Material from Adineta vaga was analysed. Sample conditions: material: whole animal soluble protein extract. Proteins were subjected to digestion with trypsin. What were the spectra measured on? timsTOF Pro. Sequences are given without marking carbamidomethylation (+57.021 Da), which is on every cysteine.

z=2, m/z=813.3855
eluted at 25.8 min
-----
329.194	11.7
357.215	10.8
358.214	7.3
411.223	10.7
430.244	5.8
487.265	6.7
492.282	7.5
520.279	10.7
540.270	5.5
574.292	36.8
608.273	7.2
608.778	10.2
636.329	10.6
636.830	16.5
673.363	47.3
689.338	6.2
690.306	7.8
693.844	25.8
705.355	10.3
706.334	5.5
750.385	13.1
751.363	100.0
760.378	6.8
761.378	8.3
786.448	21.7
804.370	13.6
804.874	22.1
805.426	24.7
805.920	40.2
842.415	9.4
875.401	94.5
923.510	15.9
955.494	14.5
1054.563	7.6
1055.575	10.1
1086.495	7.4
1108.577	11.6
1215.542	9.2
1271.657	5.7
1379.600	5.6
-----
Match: RFEANAADPNEYTK
Posterior probability: 0.90
Molecular formula: C70H104N20O25 | Calculated monoisotopic mass: 1624.7481 Da | Precursor error: +5.1 ppm | Share of listed intensity explained: 42% | Backbone bonds with an ion: 5 of 13 | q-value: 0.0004 | Measured neutral mass: 1624.756 Da | Order not fixed by the main ion series: R1-A6, P9-N10, Y12-K14
Fragment ions: y3 at 411.223 | y4 at 540.270 | b11(2+) at 608.273 | b11(2+) 13C at 608.778 | b6 at 689.338 | y6 at 751.363 | b7 at 760.378 | p-H2O(2+) at 804.370 | p-NH3(2+) at 804.874 | b8 at 875.401 | b10 at 1086.495 | b11 at 1215.542